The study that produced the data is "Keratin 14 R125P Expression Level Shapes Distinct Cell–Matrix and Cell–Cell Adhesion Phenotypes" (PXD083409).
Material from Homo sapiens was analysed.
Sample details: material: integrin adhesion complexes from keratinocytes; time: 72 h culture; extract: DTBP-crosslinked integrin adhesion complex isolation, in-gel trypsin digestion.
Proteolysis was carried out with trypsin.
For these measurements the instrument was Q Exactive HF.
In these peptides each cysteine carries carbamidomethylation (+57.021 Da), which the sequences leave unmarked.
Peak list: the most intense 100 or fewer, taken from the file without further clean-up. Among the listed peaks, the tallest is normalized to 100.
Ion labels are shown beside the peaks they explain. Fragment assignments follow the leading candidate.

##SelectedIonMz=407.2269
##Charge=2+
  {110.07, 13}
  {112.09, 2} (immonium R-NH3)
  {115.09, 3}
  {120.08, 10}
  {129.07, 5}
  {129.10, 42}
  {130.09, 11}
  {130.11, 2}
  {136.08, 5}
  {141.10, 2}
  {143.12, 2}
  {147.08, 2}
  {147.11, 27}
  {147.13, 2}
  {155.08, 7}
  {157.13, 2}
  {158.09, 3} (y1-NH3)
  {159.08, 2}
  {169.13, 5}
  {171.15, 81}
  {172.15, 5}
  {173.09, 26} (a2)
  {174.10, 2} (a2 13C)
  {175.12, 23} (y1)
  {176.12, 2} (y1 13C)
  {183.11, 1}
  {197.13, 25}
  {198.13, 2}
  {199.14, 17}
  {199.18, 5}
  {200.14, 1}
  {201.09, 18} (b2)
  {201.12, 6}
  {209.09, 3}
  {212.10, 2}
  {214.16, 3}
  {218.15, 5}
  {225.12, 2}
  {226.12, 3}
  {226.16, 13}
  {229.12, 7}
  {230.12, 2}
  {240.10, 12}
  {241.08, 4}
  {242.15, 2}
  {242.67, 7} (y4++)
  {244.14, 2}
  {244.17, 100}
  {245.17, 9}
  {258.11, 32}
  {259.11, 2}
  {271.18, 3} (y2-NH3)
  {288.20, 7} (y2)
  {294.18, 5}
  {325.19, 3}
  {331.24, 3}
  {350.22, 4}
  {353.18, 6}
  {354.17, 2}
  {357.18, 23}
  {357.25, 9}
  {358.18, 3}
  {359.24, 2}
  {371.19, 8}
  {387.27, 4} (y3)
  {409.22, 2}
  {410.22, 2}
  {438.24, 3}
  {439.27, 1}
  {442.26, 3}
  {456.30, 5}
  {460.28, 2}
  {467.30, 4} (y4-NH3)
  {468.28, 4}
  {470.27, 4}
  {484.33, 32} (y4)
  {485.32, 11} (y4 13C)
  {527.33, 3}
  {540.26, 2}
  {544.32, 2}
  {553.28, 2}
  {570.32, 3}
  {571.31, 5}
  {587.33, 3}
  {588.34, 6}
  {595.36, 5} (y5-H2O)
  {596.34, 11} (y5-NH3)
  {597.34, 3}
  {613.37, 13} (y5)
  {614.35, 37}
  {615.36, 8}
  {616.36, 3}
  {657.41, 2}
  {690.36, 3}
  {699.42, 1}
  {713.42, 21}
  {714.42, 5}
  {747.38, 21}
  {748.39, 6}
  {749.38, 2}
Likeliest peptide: AEEPVLR
Assignment confidence: 99%
Modifications: none | Elemental formula: C35H60N10O12 | Theoretical neutral mass: 812.4392 Da | Share of listed intensity explained: 19% | Bond coverage: 5 of 6 | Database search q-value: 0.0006 | Observed mass: 812.439 Da | Residues the ladder does not order: A1-E2